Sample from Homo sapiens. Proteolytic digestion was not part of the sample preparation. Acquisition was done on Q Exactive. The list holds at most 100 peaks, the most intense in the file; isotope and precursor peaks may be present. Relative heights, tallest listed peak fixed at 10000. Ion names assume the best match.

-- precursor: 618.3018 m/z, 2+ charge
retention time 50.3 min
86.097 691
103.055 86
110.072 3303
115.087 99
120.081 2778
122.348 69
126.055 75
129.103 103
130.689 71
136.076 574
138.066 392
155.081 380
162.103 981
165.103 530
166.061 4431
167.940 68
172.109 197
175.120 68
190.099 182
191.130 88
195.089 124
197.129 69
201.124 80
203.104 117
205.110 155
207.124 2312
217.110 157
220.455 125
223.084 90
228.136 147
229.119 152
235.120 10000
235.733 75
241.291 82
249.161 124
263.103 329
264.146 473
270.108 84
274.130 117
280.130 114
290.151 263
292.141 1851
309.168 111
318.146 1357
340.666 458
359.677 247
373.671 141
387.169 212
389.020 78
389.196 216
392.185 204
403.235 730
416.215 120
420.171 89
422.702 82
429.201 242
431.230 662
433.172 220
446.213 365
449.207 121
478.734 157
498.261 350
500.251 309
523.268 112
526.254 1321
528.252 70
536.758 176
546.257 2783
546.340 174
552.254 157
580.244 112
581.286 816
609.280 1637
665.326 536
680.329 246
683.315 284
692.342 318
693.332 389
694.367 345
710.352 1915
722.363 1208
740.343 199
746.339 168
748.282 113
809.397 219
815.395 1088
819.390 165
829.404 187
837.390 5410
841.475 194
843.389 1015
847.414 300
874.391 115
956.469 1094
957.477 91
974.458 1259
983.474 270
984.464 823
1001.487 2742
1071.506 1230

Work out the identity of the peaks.
y2 +NF = 280.130 | y6 = 710.352 | y7 +H = 847.414 | y9 +PG = 1001.487 | b2 +PH = 235.120 | b4 +PG = 389.196 | b5 +H = 526.254 | b7 +PG = 680.329 | b7 2+ = 340.666 | b8 +Y = 843.389 | b9 +I = 956.469 | b9 2+ = 478.734 | y2-NH3 = 263.103 | y6-NH3 = 693.332 | y9-NH3 = 984.464 | b2-H2O = 217.110 | a2 = 207.124 | a5 = 498.261 | a8 = 815.395 | PG internal = 155.081 | GH internal = 195.089 | IN internal = 228.136 | HPG internal = 292.141 | PGY internal = 318.146 | HPGH internal = 429.201 | PGYI internal = 431.230 | PGHPG internal = 446.213 | PGHPGY internal = 609.280 | imm L/I = 86.097 | imm H = 110.072 | imm F = 120.081 | imm Y = 136.076 | b9 isotope = 957.477

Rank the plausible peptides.
PHPGHPGYINF (confident)

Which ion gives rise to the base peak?
Assignment for m/z 235.120: b2, i.e. the first 2 residues (PH), charge 1+.